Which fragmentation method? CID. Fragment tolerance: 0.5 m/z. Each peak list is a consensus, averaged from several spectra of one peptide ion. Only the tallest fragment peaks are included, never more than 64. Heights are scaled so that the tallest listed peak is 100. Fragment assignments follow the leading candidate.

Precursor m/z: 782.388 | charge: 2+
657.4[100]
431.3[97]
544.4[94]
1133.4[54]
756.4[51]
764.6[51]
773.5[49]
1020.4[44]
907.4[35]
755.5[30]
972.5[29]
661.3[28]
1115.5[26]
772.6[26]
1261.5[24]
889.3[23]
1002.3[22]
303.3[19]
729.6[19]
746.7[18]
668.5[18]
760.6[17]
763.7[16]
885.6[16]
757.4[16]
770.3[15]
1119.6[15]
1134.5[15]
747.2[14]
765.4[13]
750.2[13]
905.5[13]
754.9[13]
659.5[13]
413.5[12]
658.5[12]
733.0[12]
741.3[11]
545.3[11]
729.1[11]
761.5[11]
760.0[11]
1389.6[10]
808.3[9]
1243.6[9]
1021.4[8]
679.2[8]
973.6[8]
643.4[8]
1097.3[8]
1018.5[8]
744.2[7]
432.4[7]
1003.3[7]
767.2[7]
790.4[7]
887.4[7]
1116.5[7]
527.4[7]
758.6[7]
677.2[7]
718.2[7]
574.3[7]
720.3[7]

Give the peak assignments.
303.3 y2; 431.3 y3; 544.4 y4; 657.4 y5; 756.4 y6; 885.6 y7; 972.5 y8; 1119.6 y9; 668.5 y11^2; 679.2 b6; 808.3 b7; 907.4 b8; 1020.4 b9; 1133.4 b10; 1261.5 b11; 1389.6 b12; 527.4 y4-NH3; 659.5 y11-H2O^2; 574.3 b5-H2O; 661.3 b6-H2O; 790.4 b7-H2O; 889.3 b8-H2O; 1002.3 b9-H2O; 1115.5 b10-H2O; 1243.6 b11-H2O; 773.5 prec-H2O^2; 432.4 y3 isotope; 545.3 y4 isotope; 658.5 y5 isotope; 757.4 y6 isotope; 973.6 y8 isotope; 1003.3 b9-H2O isotope; 1021.4 b9 isotope; 1116.5 b10-H2O isotope; 1134.5 b10 isotope

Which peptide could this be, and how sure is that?
1. IDSEM[Oxidation]SEVLLQQR: very high

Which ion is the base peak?
m/z 657.4 is identified as y5, representing the last 5 residues (LLQQR), charge 1+.

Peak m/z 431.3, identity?
Ion: y3. m/z: 431.3. Corresponds to the last 3 residues (QQR), charge 1+.

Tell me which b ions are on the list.
b6, b7, b8, b9, b10, b11 and b12.

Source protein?
Protein sey1 (sey1, Q9UTE0), residues 534 to 546.